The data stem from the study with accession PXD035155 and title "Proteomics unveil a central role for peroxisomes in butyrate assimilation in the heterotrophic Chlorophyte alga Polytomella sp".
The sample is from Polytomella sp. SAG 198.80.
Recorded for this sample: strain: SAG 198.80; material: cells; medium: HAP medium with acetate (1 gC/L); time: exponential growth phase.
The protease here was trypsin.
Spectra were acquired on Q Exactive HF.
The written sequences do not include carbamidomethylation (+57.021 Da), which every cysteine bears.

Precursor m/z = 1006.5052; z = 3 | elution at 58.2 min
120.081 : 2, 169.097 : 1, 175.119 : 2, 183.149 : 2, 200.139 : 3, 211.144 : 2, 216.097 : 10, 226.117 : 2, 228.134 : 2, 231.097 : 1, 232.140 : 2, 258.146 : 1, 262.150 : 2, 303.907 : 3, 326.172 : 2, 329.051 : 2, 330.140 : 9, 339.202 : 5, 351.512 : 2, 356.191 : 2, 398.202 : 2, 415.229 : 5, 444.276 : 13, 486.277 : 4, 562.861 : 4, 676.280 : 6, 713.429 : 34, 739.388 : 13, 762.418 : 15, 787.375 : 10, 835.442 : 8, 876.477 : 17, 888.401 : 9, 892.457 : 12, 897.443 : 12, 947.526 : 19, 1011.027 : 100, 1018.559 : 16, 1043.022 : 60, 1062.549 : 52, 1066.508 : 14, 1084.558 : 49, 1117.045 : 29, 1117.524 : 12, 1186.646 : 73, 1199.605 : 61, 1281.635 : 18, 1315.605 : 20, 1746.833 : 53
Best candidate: SQNIETLFPIQAM[+15.9949]TLDHGIEGFDIVGR 90%
Modified residues: oxidation on M13 | Chemical formula: C133H209N35O43S | Bonds covered: 9 of 26 | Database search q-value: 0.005 | From protein: RNA helicase (PPAR00522_LOCUS5932, A0A7S0UVH6) | Protein positions: 110-136 | Measured neutral mass: 3016.494 Da
Explained peaks: 175.119: y1, 232.140: y2, 892.457: y8, 1062.549: y10, 1199.605: y11, 1746.833: y16, 1043.022: y19 2+, 216.097: b2, 330.140: b3, 1011.027: y19-CH4SO 2+, 339.202: int(PIQ), 356.191: int(QNI), 120.081: Imm-F